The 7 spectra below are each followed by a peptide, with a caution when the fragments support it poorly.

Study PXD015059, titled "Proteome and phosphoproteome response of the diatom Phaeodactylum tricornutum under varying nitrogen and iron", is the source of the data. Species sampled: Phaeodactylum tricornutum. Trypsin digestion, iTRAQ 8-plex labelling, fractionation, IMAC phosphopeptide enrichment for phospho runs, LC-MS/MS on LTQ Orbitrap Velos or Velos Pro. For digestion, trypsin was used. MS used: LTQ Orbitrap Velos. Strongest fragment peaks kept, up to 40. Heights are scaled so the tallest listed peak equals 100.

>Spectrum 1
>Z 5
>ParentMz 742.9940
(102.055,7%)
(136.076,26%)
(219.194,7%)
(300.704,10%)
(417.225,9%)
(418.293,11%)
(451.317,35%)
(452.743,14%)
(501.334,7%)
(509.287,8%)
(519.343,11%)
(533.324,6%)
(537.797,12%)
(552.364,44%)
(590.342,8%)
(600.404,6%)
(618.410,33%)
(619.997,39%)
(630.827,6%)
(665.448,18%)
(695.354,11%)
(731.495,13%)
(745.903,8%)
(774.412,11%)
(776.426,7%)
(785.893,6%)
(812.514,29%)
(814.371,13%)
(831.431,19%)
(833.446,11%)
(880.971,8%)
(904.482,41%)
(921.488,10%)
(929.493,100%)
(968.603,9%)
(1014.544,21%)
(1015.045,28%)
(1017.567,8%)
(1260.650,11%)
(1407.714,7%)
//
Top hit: (+304.21)-LTVLSDEQ(+0.98)SEYIGIPVNGPFK(+304.21)PDTYRY (medium, 70%); alternatively (+304.21)-LTVLSDEQSEYIGIPVNGPFK(+304.21)PDTYRY at M+1 (very low, 20%)
Observed mass: 3709.934 Da
Peaks accounted for (best match): y6 (814.37) | y9^2 +PFK(+304.21) (745.90) | y10^2 +G (774.41) | y11^2 +N (831.43) | y12^2 +V (880.97) | y13^2 +P (929.49) | y13^3 (620.00) | y15^2 +GI (1014.54) | y19^2 (1260.65) | b1 +(+304.21)-L (418.29) | b2 +T (519.34) | b3 +V (618.41) | b4 +L (731.50) | b10 (1407.71) | b2-H2O (501.33) | b3-H2O (600.40) | imm E (102.06) | imm Y (136.08) | y15^2+i (1015.05)

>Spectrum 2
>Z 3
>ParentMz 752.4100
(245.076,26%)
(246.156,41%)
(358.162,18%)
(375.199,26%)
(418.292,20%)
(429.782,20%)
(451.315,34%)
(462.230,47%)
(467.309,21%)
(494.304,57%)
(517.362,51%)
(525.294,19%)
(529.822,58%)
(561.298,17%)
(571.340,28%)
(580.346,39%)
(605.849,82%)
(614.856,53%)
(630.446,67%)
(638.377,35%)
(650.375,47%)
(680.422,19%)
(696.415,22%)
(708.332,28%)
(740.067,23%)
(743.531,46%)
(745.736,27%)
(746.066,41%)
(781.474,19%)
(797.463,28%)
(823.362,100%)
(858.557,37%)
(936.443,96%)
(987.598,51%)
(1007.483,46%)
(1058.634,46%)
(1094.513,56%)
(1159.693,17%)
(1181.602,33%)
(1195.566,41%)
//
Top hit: (+304.21)-LVILDEATSALDM(+15.99)VSEAR at M+2 (high, 99%)
Modifications: an iTRAQ 8-plex tag on the N-terminus and oxidation on M13
Monoisotopic mass: 2252.1877 Da
Observed mass: 2254.208 Da (M+2 peak)
Peaks accounted for: y2 +AR (246.16) | y3 +E (375.20) | y4 +S (462.23) | y5 +V (561.30) | y6 +M(+15.99) (708.33) | y7 +D (823.36) | y8 +L (936.44) | y9 +A (1007.48) | y10 +S (1094.51) | y11 +T (1195.57) | b1 +(+304.21)-L (418.29) | b2 +V (517.36) | b3 +I (630.45) | b4 +L (743.53) | b5 +D (858.56) | b6 +E (987.60) | b7 +A (1058.63) | b8 +T (1159.69) | precursor-H2O^3 (745.74) | precursor-NH3^3 (746.07) | internal-DE (245.08) | internal-LDE (358.16)

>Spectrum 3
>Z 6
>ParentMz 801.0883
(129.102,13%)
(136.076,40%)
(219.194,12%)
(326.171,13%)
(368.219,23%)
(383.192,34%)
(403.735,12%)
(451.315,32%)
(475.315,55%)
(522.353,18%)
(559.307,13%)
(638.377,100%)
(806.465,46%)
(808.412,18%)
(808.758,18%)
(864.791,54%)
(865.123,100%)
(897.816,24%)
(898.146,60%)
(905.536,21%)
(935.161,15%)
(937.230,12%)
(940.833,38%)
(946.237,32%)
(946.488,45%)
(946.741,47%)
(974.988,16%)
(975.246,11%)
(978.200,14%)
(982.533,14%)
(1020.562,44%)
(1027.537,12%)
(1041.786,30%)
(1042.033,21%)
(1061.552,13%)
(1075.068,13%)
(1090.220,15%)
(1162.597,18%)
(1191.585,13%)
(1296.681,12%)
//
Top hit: (+304.21)-GIYPAVDPLDSTSTM(+15.99)LQVGIVTEEHYATAENVK(+304.21)ETLQR at M+1 (low, 55%)
Observed mass: 4800.486 Da (M+1 peak)
Peaks accounted for: y14^2 (982.53) | y20^2 (1296.68) | y20^3 (864.79) | y21^3 +V (897.82) | y23^3 +LQ (978.20) | b2 +(+304.21)-GI (475.32) | b3 +Y (638.38) | b5 +PA (806.47) | b6 +V (905.54) | b7 +D (1020.56) | internal-DPL (326.17) | internal-PAVD (383.19) | imm Y (136.08) | y20^3+i (865.12) | y21^3+i (898.15)

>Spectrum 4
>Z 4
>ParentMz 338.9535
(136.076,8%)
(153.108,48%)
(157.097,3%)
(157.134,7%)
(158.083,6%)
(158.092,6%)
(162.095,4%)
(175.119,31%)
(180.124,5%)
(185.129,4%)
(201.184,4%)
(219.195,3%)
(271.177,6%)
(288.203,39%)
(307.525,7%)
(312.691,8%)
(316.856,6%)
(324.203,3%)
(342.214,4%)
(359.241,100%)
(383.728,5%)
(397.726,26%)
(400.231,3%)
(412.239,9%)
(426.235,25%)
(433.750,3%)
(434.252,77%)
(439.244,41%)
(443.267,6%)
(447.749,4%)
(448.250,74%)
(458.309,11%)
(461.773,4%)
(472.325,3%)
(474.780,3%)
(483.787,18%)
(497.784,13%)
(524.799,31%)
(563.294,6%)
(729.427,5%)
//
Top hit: (+304.21)-YRP(+15.99)GTVALR (medium, 75%)
Observed mass: 1351.785 Da
Peaks accounted for: y1 +R (175.12) | y2 +L (288.20) | y3 +A (359.24) | y3^2 (180.12) | y4 +V (458.31) | y7 +P(+15.99)GT (729.43) | y8^2 +R (443.27) | b2^2 +(+304.21)-YR (312.69) | b4^2 +P(+15.99)G (397.73) | b5^2 +T (448.25) | b6^2 +V (497.78) | y1-NH3 (158.09) | y2-NH3 (271.18) | y3-NH3 (342.21) | b5-H2O^2 (439.24) | internal-AL-CO (157.13) | internal-AL (185.13) | imm Y (136.08)

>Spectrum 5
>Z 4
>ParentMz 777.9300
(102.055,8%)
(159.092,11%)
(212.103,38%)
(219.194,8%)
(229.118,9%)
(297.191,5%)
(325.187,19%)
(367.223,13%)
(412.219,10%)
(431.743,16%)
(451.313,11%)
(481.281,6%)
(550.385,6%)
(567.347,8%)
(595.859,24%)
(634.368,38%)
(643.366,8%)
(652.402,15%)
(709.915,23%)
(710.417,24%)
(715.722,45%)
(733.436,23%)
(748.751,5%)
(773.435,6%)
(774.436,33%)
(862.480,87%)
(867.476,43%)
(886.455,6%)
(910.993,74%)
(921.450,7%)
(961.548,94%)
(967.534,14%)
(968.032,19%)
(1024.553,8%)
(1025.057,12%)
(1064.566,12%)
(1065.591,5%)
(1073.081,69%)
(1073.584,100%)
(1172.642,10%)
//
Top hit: (+304.21)-ETVVEVPNISWEDIGGLEQVK(+304.21)R at M+3 (high, 98%)
Modifications: an iTRAQ 8-plex tag on the N-terminus and an iTRAQ 8-plex tag on K21
Monoisotopic mass: 3104.6967 Da
Observed mass: 3107.691 Da (M+3 peak)
Peaks accounted for: y7^2 (567.35) | y8^2 +G (595.86) | y9^2 +I (652.40) | y10^2 +D (709.92) | y11^2 +E (774.44) | y12^2 +W (867.48) | y13^2 +S (910.99) | y14^2 +I (967.53) | y15^2 +N (1024.55) | y16^2 +P (1073.08) | y16^3 (715.72) | y17^3 +V (748.75) | b3 +(+304.21)-ETV (634.37) | b4 +V (733.44) | b5 +E (862.48) | b6 +V (961.55) | b8 +PN (1172.64) | y16-NH3^2 (1064.57) | internal-PN (212.10) | internal-VE (229.12) | internal-PNI (325.19) | internal-PNIS (412.22) | imm E (102.06) | imm W (159.09) | y10^2+i (710.42) | y14^2+i (968.03) | y15^2+i (1025.06) | y16^2+i (1073.58)

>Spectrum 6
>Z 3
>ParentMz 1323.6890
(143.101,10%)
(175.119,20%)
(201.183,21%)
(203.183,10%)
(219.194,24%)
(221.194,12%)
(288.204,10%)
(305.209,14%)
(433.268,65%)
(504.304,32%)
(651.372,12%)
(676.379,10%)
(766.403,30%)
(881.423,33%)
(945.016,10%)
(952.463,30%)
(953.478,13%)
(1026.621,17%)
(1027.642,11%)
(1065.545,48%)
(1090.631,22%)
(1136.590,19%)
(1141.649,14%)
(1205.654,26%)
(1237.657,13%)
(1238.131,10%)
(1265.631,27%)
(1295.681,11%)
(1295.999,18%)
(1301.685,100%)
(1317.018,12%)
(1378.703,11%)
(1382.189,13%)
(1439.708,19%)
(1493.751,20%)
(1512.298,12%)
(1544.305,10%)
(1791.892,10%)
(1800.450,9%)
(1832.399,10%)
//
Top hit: (+304.21)-QAFDDAIAELDTLN(+0.98)EESYK(+304.21)DSTLIM(+15.99)QLLR at M+1 (medium, 75%); alternatively (+304.21)-QAFDDAIAELDTLNEESYK(+304.21)DSTLIM(+15.99)QLLR at M+2 (very low, 10%)
Observed mass: 3968.045 Da (M+1 peak)
Peaks accounted for (best match): y1 +R (175.12) | y2 +L (288.20) | y5 +M(+15.99)QL (676.38) | y9 (1090.63) | y10 +D (1205.65) | y18^2 (1238.13) | y19^2 +D (1295.68) | y24^2 (1544.31) | b1 +(+304.21)-Q (433.27) | b2 +A (504.30) | b3 +F (651.37) | b4 +D (766.40) | b5 +D (881.42) | b6 +A (952.46) | b7 +I (1065.55) | b8 +A (1136.59) | b9 +E (1265.63) | b10 +L (1378.70) | b11 +D (1493.75) | b19^2 (1382.19) | b20^2 +D (1439.71) | y10-CH4SO (1141.65) | y24-CH4SO^2 (1512.30) | b27-NH3^2 (1832.40)

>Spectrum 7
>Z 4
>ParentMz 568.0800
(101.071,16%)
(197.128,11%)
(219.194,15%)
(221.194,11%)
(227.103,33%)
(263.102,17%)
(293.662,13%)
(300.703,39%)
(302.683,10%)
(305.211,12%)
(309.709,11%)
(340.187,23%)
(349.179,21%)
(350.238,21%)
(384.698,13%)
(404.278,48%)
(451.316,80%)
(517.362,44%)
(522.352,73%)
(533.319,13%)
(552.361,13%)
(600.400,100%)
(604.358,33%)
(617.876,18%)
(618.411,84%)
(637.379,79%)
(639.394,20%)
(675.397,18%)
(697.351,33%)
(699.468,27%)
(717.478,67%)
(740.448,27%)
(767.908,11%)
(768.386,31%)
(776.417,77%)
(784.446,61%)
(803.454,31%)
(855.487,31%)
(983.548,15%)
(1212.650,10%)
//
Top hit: (+304.21)-VLTVPELTQQAFDAK(+304.21) at M+1 (high, 98%)
Modifications: an iTRAQ 8-plex tag on the N-terminus and an iTRAQ 8-plex tag on K15
Monoisotopic mass: 2267.2987 Da
Observed mass: 2268.291 Da (M+1 peak)
Peaks accounted for: y1 +K(+304.21) (451.32) | y2 +A (522.35) | y3 +D (637.38) | y4 +F (784.45) | y5 +A (855.49) | y6 +Q (983.55) | y8 +TQ (1212.65) | y11^2 +PEL (776.42) | b1 +(+304.21)-V (404.28) | b2 +L (517.36) | b3 +T (618.41) | b4 +V (717.48) | y11-NH3^2 (767.91) | b3-H2O (600.40) | b4-H2O (699.47) | internal-VP (197.13) | internal-PE (227.10) | internal-FD (263.10) | internal-PEL (340.19) | internal-PELTQQ (697.35) | imm Q (101.07) | whole tag (305.21)